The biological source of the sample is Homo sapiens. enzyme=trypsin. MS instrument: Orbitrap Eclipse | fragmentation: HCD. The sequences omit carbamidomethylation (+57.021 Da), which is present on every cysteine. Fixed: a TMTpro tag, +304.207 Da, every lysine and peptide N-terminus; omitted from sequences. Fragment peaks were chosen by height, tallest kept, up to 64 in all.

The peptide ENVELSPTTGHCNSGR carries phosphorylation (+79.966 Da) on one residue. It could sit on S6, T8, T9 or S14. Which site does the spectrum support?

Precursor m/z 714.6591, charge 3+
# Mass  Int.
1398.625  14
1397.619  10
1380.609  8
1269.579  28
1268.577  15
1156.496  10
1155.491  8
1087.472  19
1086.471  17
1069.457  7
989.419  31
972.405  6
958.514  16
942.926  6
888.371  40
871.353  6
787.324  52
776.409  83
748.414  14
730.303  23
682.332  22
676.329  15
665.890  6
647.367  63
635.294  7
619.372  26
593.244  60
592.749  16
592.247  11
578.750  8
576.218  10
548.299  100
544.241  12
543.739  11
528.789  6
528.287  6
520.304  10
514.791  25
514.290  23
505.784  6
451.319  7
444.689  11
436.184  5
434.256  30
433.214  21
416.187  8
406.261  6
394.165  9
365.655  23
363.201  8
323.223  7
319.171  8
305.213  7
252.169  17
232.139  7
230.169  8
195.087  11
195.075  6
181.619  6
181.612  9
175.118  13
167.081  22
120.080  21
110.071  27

With the modification at S6, the peptide reads ENVELS(+79.97)PTTGHCNSGR. The evidence from y10²⁺ at 543.739, y9 at 989.419 and y10 at 1086.471 fits S6 and not T8. Checked against y8 at 888.371, y9 at 989.419 and y10 at 1086.471: S6 fits, no fit for T9. Fits S6, not S14: y5 at 593.244, y7 at 787.324 and y8 at 888.371.

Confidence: 0.99
Matched peaks:
y1	175.118
y2	232.139
y3	319.171
y4	433.214
y5	593.244
y6	730.303
y6²⁺	365.655
y7	787.324
y7²⁺	394.165
y8	888.371
y8²⁺	444.689
y9	989.419
y10	1086.471
y10²⁺	543.739
b1	434.256
b2	548.299
b3	647.367
b4	776.409
y4-NH3	416.187
y5-NH3	576.218
y8-NH3	871.353
y11-H3PO4	1155.491
y12-H3PO4	1268.577
y13-H3PO4	1397.619
b6-H3PO4	958.514
a1	406.261
a2	520.304
a3	619.372
a4	748.414
int GH	195.087
immonium H	110.071
cleaved tag	305.213
y10²⁺ 13C	544.241
y10 13C	1087.472
y11-H3PO4 13C	1156.496
y13-H3PO4 13C	1398.625